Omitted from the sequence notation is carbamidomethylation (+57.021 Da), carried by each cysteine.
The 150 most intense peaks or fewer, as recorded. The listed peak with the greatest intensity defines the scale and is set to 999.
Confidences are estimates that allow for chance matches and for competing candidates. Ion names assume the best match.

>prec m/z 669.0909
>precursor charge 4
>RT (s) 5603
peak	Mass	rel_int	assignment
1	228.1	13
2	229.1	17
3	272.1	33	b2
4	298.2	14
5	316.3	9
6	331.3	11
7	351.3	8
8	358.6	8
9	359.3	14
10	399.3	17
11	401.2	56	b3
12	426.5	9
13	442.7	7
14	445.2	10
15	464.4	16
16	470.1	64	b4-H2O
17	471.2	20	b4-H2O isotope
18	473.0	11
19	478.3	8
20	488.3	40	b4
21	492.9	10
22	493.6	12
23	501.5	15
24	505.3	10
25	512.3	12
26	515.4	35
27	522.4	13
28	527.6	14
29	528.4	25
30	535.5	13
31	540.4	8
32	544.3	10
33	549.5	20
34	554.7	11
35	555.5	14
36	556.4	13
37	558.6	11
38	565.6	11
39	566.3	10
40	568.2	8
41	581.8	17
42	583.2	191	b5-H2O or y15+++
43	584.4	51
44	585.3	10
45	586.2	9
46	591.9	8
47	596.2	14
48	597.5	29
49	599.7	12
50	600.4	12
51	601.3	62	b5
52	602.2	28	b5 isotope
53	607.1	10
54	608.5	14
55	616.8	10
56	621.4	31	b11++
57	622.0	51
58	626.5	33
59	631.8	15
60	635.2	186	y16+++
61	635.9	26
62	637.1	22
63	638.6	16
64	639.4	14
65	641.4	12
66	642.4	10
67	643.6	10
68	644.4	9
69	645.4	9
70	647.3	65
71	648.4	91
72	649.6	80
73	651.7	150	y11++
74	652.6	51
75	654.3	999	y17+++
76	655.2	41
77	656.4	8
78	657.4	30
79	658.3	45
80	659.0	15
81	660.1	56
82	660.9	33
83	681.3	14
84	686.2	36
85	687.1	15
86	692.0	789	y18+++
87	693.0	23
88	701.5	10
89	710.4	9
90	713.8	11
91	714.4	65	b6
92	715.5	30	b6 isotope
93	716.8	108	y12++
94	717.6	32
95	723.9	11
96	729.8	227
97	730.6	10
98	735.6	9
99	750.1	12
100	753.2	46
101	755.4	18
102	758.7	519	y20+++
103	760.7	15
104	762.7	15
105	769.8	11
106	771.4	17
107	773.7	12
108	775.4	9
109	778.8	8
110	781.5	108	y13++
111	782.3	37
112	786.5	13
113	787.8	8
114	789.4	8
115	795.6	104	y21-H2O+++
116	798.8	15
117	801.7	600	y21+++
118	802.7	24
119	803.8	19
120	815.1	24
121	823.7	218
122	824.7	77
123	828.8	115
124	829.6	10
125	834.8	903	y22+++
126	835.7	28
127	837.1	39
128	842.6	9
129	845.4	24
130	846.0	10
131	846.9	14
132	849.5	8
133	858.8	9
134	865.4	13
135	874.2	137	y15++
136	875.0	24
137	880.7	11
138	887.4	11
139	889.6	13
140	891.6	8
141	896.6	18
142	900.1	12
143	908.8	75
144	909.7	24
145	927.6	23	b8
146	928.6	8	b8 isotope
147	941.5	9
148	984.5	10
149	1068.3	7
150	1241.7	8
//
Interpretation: [Carbamyl]-EVESLIGRGQEMSQTIHYTPRAK - likely

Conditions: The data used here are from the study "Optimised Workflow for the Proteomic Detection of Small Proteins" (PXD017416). The sample was sourced from Bacillus subtilis subsp. subtilis str. 168. The sample: strain: 168 trp+; material: cells; extract: Lys-C digest; method: LTQ Orbitrap Elite, CID. The experiment used CID for fragmentation. Low-resolution MS/MS; allow 0.5 m/z on fragment masses.